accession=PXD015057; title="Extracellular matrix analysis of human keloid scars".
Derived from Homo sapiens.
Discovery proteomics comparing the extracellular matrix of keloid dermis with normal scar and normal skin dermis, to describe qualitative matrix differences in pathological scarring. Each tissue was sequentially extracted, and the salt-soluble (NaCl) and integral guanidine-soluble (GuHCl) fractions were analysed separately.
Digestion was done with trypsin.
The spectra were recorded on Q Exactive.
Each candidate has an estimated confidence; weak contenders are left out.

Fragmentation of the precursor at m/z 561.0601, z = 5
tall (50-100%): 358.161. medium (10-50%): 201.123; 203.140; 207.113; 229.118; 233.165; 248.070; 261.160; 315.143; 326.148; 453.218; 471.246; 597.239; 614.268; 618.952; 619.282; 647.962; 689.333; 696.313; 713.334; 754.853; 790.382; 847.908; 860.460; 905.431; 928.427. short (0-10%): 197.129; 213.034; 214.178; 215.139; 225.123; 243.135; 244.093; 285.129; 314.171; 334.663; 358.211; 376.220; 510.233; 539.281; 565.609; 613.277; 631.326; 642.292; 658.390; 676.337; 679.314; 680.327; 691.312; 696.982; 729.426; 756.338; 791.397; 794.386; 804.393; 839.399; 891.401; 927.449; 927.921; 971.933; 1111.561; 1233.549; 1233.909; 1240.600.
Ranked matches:
1. WQQGNVFSC(+57.02)SVMHEALHNHYTQK - 99%
Modified residues: carbamidomethylation on C9 | Elemental formula: C122H177N37O36S2 | Calculated mass: 2800.2598 Da | Precursor mass error: +1.5 ppm | Explained intensity: 39% | Bonds covered: 16 of 22 | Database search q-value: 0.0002 | Precursor neutral mass: 2800.264 Da
Peak assignments: int(EAL) = 314.171 | b2 = 315.143 | y3-18 = 358.211 | y3 = 376.220 | y4 = 539.281 | y14^3+ = 565.609 | b5-17 = 597.239 | b5 = 614.268 | y15^3+ = 618.952 | y15^3+ iso1 = 619.282 | y16^3+ = 647.962 | y5 = 676.337 | y11-18^2+ = 680.327 | y11^2+ = 689.333 | b6-17 = 696.313 | y17^3+ = 696.982 | b6 = 713.334 | y12^2+ = 754.853 | y6 = 790.382 | y13^2+ = 804.393 | y14-17^2+ = 839.399 | y14^2+ = 847.908 | y7 = 927.449 | y15^2+ = 927.921 | y15^2+ iso1 = 928.427 | y9 = 1111.561 | y10 = 1240.600